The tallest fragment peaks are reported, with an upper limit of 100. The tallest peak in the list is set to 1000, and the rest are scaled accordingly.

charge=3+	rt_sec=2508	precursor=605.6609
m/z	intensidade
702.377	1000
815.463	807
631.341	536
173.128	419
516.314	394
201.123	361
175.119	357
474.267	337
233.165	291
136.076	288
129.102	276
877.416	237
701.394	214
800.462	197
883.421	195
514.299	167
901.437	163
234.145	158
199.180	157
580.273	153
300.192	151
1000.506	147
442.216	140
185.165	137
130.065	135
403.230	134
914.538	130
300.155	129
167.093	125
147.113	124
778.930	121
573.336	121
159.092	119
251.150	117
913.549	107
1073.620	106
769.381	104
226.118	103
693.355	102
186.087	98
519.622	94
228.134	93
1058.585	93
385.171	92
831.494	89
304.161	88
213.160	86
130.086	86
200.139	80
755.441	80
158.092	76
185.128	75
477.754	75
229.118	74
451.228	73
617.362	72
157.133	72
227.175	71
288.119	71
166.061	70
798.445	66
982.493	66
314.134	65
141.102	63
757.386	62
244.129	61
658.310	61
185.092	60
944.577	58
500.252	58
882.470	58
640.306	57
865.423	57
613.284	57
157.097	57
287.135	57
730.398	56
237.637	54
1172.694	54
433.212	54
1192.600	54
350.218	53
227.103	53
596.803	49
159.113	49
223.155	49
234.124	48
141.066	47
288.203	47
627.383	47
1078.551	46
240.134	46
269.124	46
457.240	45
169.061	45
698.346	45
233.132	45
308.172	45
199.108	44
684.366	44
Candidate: ANGKEGTVGSVIADLVER - 0.99
Elemental formula: C76H131N23O28 | Monoisotopic mass: 1813.9534 Da | Error: +4.1 ppm | Intensity explained: 41% | Cleavages seen: 11 of 17 | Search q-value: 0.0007 | Stretches of unproven order: A1-N2, G3-T7, G9-S10
Matched peaks: 175.119 (y1), 304.161 (y2), 403.230 (y3), 516.314 (y4), 631.341 (y5), 702.377 (y6), 815.463 (y7), 914.538 (y8), 1058.585 (y10), 186.087 (b2), 658.310 (b7), 757.386 (b8), 901.437 (b10), 1000.506 (b11), 287.135 (y2-NH3), 684.366 (y6-H2O), 169.061 (b2-NH3), 640.306 (b7-H2O), 883.421 (b10-H2O), 442.216 (b10-H2O++), 982.493 (b11-H2O), 158.092 (a2), 226.118 (internal VGS-H2O), 244.129 (internal VGS), 288.119 (internal EGT), 300.155 (internal IAD), 300.192 (internal SVI)

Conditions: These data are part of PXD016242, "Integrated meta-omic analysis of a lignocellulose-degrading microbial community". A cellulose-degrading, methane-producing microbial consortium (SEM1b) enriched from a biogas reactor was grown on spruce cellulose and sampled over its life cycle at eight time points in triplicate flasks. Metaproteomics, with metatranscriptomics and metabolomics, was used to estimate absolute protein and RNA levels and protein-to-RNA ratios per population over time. Recorded for this sample: organism: SEM1b microbial consortium (Ruminiclostridium thermocellum, Coprothermobacter proteolyticus, Methanothermobacter thermautotrophicus and others); material: cells from culture; medium: spruce cellulose medium; time: 23 h. The peptides result from digestion with trypsin. For these measurements the instrument was Q Exactive and fragmentation was done by HCD.